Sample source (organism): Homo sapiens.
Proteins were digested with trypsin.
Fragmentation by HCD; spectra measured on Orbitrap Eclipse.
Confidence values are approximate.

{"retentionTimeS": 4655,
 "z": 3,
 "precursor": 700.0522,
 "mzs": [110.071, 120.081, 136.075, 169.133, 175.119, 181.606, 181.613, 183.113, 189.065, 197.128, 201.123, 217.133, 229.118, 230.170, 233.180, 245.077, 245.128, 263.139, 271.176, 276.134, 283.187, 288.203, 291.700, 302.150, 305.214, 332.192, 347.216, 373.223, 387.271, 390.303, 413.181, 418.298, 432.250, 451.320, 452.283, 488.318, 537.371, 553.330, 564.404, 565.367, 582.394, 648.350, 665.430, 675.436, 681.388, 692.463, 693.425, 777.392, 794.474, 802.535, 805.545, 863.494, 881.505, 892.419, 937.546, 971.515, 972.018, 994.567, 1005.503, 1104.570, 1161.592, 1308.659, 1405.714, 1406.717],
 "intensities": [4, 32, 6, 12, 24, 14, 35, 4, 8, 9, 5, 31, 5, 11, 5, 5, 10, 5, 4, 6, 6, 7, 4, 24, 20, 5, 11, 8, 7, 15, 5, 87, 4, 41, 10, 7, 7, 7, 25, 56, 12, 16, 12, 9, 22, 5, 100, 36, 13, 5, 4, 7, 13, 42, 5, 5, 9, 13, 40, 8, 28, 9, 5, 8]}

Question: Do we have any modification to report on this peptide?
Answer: Yes - a TMTpro tag on the N-terminus and carbamidomethylation on C11.

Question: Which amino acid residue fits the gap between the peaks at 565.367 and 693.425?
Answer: The peaks are 128.058 apart, matching glutamine (Q) with residue mass 128.059.

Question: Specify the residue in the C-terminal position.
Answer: It is arginine (R).

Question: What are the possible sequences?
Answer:
- (tmtpro)-LFQPFGVIDEC(cam)TVLR (99%)

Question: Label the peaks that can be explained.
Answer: immonium F = 120.081 | y1 = 175.119 | int TV-H2O = 183.113 | int TV = 201.123 | int PF-CO = 217.133 | int ID = 229.118 | int DE = 245.077 | int PF = 245.128 | y2-NH3 = 271.176 | int FQ = 276.134 | y2 = 288.203 | int PFG = 302.150 | whole tag = 305.214 | y3 = 387.271 | a1 = 390.303 | b1 = 418.298 | y4 = 488.318 | a2 = 537.371 | b2 = 565.367 | y5 = 648.350 | a3 = 665.430 | b3 = 693.425 | y6 = 777.392 | y7 = 892.419 | b5 = 937.546 | b6 = 994.567 | y8 = 1005.503 | y9 = 1104.570 | y10 = 1161.592 | y11 = 1308.659 | y12 = 1405.714 | y12 isotope = 1406.717

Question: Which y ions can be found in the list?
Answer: y1, y2, y3, y4, y5, y6, y7, y8, y9, y10, y11 and y12.

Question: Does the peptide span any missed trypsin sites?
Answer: There are none.

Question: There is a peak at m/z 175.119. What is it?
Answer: The peak at m/z 175.119 is y1: the last residue (R), charge 1+.

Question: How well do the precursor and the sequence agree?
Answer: m/z calculated: 700.0491. Resulting error: +4.5 ppm.